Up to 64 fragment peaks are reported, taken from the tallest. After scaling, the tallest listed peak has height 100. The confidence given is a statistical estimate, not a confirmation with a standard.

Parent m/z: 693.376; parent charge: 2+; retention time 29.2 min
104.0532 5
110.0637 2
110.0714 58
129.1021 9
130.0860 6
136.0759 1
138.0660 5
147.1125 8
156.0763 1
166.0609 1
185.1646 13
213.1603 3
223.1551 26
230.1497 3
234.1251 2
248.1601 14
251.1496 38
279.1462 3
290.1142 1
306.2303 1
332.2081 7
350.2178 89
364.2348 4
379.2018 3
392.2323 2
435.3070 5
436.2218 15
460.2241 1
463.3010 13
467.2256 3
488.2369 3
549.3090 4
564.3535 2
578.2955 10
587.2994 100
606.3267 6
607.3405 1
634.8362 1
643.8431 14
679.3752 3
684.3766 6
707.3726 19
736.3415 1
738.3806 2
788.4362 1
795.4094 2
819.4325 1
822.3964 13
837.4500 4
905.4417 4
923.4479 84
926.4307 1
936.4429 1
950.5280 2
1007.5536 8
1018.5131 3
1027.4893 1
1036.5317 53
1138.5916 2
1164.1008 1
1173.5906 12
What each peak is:
| m/z | ion |
|---|---|
| 147.11 | y1 +K |
| 248.16 | y2 +T |
| 379.20 | y3 +M |
| 436.22 | y4 +G |
| 549.31 | y5 +I |
| 606.33 | y6 +G |
| 707.37 | y7 +T |
| 822.40 | y8 +D |
| 923.45 | y9 +T |
| 1036.53 | y10 +I |
| 1173.59 | y11 +H |
| 587.30 | y11++ |
| 643.84 | y12++ +L |
| 213.16 | b2 +VL |
| 350.22 | b3 +H |
| 463.30 | b4 +I |
| 564.35 | b5 +T |
| 679.38 | b6 +D |
| 837.45 | b8 +TG |
| 950.53 | b9 +I |
| 1007.55 | b10 +G |
| 1138.59 | b11 +M |
| 129.10 | y1-H2O |
| 130.09 | y1-NH3 |
| 230.15 | y2-H2O |
| 905.44 | y9-H2O |
| 1018.51 | y10-H2O |
| 578.30 | y11-H2O++ |
| 634.84 | y12-H2O++ |
| 332.21 | b3-H2O |
| 819.43 | b8-H2O |
| 185.16 | a2 |
| 435.31 | a4 |
| 684.38 | p-H2O++ |
| 223.16 | internal LH-CO |
| 251.15 | internal LH |
| 290.11 | internal GMT |
| 364.23 | internal LHI |
| 467.23 | internal HITD |
| 104.05 | M immonium |
| 110.07 | H immonium |
Peptide matches:
1) VLHITDTGIGMTK: confident
Chemical formula: C60H104N16O19S
Calculated mass: 1384.7384 Da
Source protein: Heat shock protein 83 (NEZAVI_LOCUS5334, A0A9P0H114)
Residues: 137-149
Organism: Nezara viridula

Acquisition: This sample is of Nezara viridula origin. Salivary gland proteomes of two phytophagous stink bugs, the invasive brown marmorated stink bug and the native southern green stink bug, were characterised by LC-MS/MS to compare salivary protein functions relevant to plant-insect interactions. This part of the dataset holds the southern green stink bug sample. Conditions of this sample: material: salivary glands; sex and stage: mature female; extract: soluble protein extract, trypsin digest. Cleaved with trypsin. Mass spectrometer: Q Exactive Plus.